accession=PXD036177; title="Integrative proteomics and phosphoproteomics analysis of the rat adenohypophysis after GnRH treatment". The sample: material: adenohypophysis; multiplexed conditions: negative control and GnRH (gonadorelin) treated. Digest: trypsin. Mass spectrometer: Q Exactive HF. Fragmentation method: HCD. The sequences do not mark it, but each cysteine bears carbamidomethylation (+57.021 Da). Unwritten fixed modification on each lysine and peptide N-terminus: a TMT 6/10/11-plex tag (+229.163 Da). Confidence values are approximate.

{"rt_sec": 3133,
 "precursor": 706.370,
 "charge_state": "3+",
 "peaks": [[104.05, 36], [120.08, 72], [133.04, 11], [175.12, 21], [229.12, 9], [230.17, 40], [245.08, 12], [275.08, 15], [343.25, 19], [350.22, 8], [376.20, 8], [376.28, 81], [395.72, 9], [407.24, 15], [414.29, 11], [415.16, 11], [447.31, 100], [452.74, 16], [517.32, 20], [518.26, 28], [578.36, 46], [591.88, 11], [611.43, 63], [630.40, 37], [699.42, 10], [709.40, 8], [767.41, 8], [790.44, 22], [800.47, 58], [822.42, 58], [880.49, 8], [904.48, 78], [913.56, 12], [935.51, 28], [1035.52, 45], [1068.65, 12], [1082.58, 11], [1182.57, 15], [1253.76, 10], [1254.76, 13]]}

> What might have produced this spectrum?
SLSLCNMFLDEMAK
Estimated confidence: 99%

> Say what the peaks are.
104.05 → imm M
120.08 → imm F
133.04 → imm C(cam)
229.12 → internal-LD
230.17 → cleaved tag
245.08 → internal-DE
275.08 → internal-CN
376.28 → y1+
447.31 → y2+
517.32 → b3+
578.36 → y3+
630.40 → b4+
790.44 → b5+
822.42 → y5+
904.48 → b6+
935.51 → y6+
1035.52 → b7+
1082.58 → y7+
Probable co-eluting peptide: LASALDLPLLR, charge 2, m/z 705.95; its peaks: y1+ 175.12, b2+ 414.29, y5+ 611.43, b6+ 800.47, b7+ 913.56, y10+ 1068.65